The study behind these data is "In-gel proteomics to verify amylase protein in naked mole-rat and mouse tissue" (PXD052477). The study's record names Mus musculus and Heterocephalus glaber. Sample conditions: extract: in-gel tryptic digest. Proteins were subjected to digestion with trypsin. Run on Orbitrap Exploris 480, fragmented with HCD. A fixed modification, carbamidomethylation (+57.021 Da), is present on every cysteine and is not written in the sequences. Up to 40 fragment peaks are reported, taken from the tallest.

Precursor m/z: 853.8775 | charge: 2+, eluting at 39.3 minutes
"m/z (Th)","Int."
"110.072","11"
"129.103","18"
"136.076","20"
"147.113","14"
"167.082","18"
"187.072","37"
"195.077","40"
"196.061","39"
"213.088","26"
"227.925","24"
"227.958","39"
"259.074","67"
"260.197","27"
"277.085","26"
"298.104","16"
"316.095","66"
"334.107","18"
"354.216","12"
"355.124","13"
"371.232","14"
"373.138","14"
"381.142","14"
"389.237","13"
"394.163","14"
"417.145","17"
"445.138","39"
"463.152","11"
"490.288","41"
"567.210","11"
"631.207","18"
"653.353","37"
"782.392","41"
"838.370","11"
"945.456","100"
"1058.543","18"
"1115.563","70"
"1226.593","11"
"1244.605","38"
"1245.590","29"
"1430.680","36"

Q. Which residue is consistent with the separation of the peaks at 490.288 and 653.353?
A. They sit 163.065 apart, and that matches tyrosine (Y) (residue mass 163.063).

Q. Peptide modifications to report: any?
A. Yes, as follows: oxidation on M2.

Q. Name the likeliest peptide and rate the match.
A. EM[+15.9949]GEEGIYEYTEIK (confidence 0.99)

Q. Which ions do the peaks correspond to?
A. 147.113 y1+ +K, 260.197 y2+ +I, 389.237 y3+ +E, 490.288 y4+ +T, 653.353 y5+ +Y, 782.392 y6+ +E, 945.456 y7+ +Y, 1058.543 y8+ +I, 1115.563 y9+ +G, 1244.605 y10+ +E, 1430.680 y12+ +GE, 277.085 b2+ +EM[+15.9949], 334.107 b3+ +G, 463.152 b4+ +E, 129.103 y1-H2O+, 371.232 y3-H2O+, 1226.593 y10-H2O+, 213.088 b2-CH4SO+, 259.074 b2-H2O+, 316.095 b3-H2O+, 445.138 b4-H2O+, 631.207 b6-H2O+, 187.072 int GE, 373.138 int GEEG, 394.163 int EYT, 136.076 Imm-Y

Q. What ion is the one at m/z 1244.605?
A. m/z 1244.605 corresponds to y10+, i.e. the last 10 residues (EGIYEYTEIK), charge 1+.

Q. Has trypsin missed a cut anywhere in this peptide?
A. No site was missed.

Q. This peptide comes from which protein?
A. aldehyde dehydrogenase (NAD(+)) (LOC101696832, A0AAX6RPB0, Heterocephalus glaber), residues 459 to 472.

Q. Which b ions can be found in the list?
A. b2, b3 and b4.